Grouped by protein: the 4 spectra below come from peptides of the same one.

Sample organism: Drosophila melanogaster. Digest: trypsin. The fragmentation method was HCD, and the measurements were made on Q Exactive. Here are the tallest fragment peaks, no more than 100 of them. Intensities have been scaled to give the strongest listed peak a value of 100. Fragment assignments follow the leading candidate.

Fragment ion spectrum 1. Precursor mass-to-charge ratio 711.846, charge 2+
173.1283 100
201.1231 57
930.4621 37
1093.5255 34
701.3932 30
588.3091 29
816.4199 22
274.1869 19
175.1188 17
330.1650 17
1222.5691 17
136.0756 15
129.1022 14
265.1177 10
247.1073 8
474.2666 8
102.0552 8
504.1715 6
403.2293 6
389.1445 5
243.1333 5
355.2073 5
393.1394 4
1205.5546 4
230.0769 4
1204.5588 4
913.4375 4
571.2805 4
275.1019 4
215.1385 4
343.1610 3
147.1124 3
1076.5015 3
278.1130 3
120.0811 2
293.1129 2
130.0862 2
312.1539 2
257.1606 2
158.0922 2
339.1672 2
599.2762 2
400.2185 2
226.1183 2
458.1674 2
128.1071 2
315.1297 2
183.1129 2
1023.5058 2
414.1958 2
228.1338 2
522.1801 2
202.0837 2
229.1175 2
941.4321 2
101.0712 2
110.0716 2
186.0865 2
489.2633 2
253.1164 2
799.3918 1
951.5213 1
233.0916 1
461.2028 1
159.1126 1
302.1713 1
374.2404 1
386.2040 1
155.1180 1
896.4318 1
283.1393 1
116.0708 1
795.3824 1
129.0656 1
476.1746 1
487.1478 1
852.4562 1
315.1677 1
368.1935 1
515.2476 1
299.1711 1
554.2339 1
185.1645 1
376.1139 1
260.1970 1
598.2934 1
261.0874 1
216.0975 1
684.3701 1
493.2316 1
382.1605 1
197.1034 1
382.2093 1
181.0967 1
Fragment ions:
175.1188 y1 +R
274.1869 y2 +V
403.2293 y3 +E
474.2666 y4 +A
588.3091 y5 +N
701.3932 y6 +I
816.4199 y7 +D
930.4621 y8 +N
1093.5255 y9 +Y
1222.5691 y10 +E
201.1231 b2 +SL
330.1650 b3 +E
493.2316 b4 +Y
158.0922 y1-NH3
257.1606 y2-NH3
386.2040 y3-NH3
571.2805 y5-NH3
684.3701 y6-NH3
799.3918 y7-NH3
913.4375 y8-NH3
1076.5015 y9-NH3
1204.5588 y10-H2O
183.1129 b2-H2O
312.1539 b3-H2O
173.1283 a2
302.1713 a3
186.0865 int(NA)
202.0837 int(ND-CO)
215.1385 int(LE-CO)
228.1338 int(IN)
229.1175 int(DI)
230.0769 int(ND)
243.1333 int(LE)
265.1177 int(EY-CO)
275.1019 int(EY-H2O)
278.1130 int(YN)
293.1129 int(EY)
299.1711 int(INA)
315.1297 int(NAE)
343.1610 int(NDI)
393.1394 int(YND)
414.1958 int(DINA)
522.1801 int(EYND)
102.0552 immonium E
136.0756 immonium Y
1205.5546 y10-H2O isotope
Match: SLEYNDINAEVR, 99%

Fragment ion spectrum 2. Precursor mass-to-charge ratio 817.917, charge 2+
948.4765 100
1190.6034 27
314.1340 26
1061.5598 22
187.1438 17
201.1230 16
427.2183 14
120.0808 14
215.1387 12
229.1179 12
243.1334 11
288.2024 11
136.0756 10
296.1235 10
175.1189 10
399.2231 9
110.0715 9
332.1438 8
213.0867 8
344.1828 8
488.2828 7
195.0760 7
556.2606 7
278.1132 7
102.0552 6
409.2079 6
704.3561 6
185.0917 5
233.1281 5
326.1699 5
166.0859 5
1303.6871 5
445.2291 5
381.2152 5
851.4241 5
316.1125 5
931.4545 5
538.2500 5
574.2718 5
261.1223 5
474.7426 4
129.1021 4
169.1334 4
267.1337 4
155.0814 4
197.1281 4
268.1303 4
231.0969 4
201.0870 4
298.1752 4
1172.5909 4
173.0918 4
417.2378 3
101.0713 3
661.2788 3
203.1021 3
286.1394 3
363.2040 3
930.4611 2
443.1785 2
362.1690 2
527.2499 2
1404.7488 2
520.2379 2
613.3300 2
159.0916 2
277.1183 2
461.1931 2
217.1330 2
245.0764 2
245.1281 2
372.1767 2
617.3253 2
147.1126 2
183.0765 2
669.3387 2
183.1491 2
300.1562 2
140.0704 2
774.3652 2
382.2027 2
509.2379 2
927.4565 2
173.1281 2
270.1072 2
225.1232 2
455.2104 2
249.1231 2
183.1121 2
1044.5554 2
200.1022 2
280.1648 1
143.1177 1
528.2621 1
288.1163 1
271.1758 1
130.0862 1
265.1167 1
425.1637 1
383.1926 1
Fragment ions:
175.1189 y1 +R
288.2024 y2 +L
488.2828 y4 +AE
617.3253 y5 +E
704.3561 y6 +S
851.4241 y7 +F
948.4765 y8 +P
474.7426 y8^2
1061.5598 y9 +L
1190.6034 y10 +E
1303.6871 y11 +I
231.0969 b2 +ET
332.1438 b3 +T
445.2291 b4 +I
574.2718 b5 +E
271.1758 y2-NH3
930.4611 y8-H2O
931.4545 y8-NH3
1172.5909 y10-H2O
213.0867 b2-H2O
314.1340 b3-H2O
427.2183 b4-H2O
556.2606 b5-H2O
669.3387 b6-H2O
102.0552 a1
203.1021 a2
173.0918 int(EA-CO)
183.0765 int(EA-H2O)
187.1438 int(TI-CO)
197.1281 int(TI-H2O)
201.0870 int(EA)
215.1387 int(TI)
217.1330 int(PF-CO)
225.1232 int(IE-H2O)
243.1334 int(IE)
245.1281 int(PF)
270.1072 int(SEA-H2O)
288.1163 int(SEA)
326.1699 int(TIE-H2O)
344.1828 int(TIE)
661.2788 int(PFSEAE)
120.0808 immonium F
Match: ETTIELPFSEAELR, 99%

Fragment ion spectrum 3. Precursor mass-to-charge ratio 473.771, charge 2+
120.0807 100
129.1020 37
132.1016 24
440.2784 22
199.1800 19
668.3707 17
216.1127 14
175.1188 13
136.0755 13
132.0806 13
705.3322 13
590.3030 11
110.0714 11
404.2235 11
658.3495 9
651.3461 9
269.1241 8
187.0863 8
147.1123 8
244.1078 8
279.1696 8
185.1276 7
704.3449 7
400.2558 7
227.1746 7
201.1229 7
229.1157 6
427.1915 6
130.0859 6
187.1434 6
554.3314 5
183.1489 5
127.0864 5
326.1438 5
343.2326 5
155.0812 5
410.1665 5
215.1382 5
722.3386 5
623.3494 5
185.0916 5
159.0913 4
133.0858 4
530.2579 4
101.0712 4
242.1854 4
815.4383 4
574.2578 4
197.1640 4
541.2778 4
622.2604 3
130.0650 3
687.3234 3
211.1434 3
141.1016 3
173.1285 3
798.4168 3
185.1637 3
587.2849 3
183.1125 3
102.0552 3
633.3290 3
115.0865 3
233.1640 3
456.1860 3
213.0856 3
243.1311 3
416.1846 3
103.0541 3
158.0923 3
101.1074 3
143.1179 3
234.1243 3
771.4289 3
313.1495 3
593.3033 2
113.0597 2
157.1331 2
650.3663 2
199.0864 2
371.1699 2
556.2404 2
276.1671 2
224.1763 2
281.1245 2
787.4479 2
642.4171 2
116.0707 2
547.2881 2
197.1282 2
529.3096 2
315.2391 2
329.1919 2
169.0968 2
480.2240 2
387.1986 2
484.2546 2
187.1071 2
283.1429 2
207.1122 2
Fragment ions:
132.1016 y1 +I
279.1696 y2 +F
547.2881 y5 +PGN
242.1854 b2 +KI
343.2326 b3 +T
400.2558 b4 +G
554.3314 b6 +PG
668.3707 b7 +N
815.4383 b8 +F
530.2579 y5-NH3
587.2849 y6-NH3
224.1763 b2-H2O
650.3663 b7-H2O
651.3461 b7-NH3
798.4168 b8-NH3
101.1074 a1
315.2391 a3
787.4479 a8
269.1241 int(PGN)
313.1495 int(TGPG)
326.1438 int(GPGN)
120.0807 immonium F
Match: KITGPGNFI, 99%

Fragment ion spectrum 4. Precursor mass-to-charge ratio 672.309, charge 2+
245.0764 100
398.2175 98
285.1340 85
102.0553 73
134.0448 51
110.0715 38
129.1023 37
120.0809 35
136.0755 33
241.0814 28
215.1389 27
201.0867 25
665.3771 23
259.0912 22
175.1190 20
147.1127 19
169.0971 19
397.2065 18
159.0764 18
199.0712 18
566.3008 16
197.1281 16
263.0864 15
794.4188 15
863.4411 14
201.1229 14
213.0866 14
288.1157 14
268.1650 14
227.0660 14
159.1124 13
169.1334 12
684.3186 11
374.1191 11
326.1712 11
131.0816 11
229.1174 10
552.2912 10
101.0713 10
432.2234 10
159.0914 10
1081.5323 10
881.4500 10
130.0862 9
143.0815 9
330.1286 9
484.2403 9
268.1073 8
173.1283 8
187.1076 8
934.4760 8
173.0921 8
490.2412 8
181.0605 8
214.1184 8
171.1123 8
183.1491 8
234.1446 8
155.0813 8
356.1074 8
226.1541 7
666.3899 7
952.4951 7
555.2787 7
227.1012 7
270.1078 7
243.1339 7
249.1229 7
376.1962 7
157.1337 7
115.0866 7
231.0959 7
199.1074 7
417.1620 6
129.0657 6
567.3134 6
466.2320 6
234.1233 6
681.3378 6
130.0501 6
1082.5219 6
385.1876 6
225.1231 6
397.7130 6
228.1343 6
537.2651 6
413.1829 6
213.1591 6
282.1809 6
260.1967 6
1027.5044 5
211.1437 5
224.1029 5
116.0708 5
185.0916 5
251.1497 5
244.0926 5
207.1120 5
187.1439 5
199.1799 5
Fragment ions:
134.0448 y1 +D
263.0864 y2 +E
285.1340 b2 +FH
398.2175 b3 +I
665.3771 b6 +PAV
794.4188 b7 +E
397.7130 b7^2
881.4500 b8 +S
952.4951 b9 +A
1081.5323 b10 +E
245.0764 y2-H2O
374.1191 y3-H2O
863.4411 b8-H2O
432.2234 b8-H2O^2
934.4760 b9-H2O
268.1650 int(PAV)
282.1809 int(IPA)
330.1286 int(AEE)
397.2065 int(PAVE)
417.1620 int(ESAE)
484.2403 int(PAVES)
555.2787 int(PAVESA)
102.0553 immonium E
110.0715 immonium H
120.0809 immonium F
Match: FHIPAVESAEED, 99%

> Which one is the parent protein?
FACT complex subunit Ssrp1 (Ssrp, Q05344).

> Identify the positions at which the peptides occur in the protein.
SLEYNDINAEVR (4-15), FHIPAVESAEED (165-176), ETTIELPFSEAELR (282-295), KITGPGNFI (325-333).

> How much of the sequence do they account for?
In residues: 47 of 723, or 7%.